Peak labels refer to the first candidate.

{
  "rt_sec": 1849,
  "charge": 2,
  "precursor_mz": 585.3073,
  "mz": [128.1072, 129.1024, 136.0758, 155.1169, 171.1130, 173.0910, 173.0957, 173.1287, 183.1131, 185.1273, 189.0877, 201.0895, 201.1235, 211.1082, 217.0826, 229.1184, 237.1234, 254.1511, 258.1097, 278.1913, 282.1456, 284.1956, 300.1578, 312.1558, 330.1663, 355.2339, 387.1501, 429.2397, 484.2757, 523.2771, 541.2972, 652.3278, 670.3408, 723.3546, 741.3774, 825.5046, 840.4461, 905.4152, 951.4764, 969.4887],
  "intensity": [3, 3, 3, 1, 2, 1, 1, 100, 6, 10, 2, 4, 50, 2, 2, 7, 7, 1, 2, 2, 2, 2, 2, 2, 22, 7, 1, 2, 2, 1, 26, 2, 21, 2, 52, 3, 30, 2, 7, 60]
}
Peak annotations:
171.1130	internal VA
173.1287	a2
183.1131	b2-H2O
185.1273	y1
201.1235	b2
211.1082	internal VE-H2O
229.1184	internal VE
258.1097	internal AEG
282.1456	internal EVA-H2O
284.1956	y2
300.1578	internal EVA
312.1558	b3-H2O
330.1663	b3
355.2339	y3
387.1501	internal AEGE
429.2397	b4
484.2757	y4
541.2972	y5
652.3278	y6-H2O
670.3408	y6
741.3774	y7
840.4461	y8
951.4764	y9-H2O
969.4887	y9
Likeliest peptide: TVEVAEGEAVR(+10.01)
ID confidence: 99%
Mods: a heavy SILAC label on R11 | Molecular formula: C42[13C]6H82N10[15N]4O19 | Monoisotopic mass: 1168.5963 Da | Share of listed intensity explained: 91% | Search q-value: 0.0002 | From protein: Protein LYRIC (MTDH, Q86UE4) | Protein positions: 132-142 | Taxon: Homo sapiens | Neutral mass: 1168.600 Da

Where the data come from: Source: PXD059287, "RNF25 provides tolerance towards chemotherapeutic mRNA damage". Sample species: Homo sapiens. Recorded for this sample: strain: HAP1; material: cells; dose: 5 µM; time: 4 hours; extract: diGly (ubiquitin remnant) peptide enrichment. Digestion of the proteins employed trypsin. MS2 spectra: HCD, acquired on Q Exactive Plus.